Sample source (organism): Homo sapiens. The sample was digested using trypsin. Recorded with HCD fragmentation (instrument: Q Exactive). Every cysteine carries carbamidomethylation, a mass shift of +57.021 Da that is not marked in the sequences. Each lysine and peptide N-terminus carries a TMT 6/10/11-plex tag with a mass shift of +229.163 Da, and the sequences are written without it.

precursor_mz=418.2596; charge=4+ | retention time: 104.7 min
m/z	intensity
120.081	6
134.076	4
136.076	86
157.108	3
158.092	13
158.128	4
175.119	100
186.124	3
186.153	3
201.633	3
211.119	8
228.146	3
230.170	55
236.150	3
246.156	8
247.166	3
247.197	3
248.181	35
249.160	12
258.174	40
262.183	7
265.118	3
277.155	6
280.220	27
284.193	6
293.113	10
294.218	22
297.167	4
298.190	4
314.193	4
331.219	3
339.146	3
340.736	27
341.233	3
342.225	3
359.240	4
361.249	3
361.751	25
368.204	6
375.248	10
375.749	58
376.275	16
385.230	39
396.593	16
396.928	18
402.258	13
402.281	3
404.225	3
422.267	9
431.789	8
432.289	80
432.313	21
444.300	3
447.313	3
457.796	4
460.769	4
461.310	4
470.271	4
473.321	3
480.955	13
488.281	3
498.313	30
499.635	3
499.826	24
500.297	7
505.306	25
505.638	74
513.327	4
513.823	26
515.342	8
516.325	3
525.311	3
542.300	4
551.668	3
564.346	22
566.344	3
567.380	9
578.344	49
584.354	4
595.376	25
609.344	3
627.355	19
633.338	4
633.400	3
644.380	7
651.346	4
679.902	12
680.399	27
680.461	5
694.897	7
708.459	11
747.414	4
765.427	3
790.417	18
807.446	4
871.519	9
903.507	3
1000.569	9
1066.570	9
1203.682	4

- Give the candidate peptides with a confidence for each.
  - KYLYEIARR [high]

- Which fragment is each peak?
    175.12 y1 +R
  331.22 y2 +R
  402.26 y3 +A
  201.63 y3^2
  515.34 y4 +I
  258.17 y4^2
  644.38 y5 +E
  807.45 y6 +Y
  404.23 y6^2
  460.77 y7^2 +L
  542.30 y8^2 +Y
  294.22 b1^2 +K
  375.75 b2^2 +Y
  432.29 b3^2 +L
  513.82 b4^2 +Y
  578.34 b5^2 +E
  157.11 y1-H2O
  158.09 y1-NH3
  314.19 y2-NH3
  385.23 y3-NH3
  498.31 y4-NH3
  627.36 y5-NH3
  790.42 y6-NH3
  903.51 y7-NH3
  1066.57 y8-NH3
  505.31 b4-NH3^2
  228.15 internal-AR
  249.16 internal-YL-CO
  265.12 internal-YE-CO
  277.16 internal-YL
  293.11 internal-YE
  470.27 internal-EIAR
  136.08 Imm-Y
  230.17 cleaved tag

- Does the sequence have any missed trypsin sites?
  No cut occurred after K1 and R8, so the count is 2.

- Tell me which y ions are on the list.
  y1, y2, y3, y4, y5, y6, y7 and y8.

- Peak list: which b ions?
  b1, b2, b3, b4 and b5.

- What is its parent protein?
  Albumin (ALB, P02768), residues 161 to 169 (not unique: other genes encoding it, 1).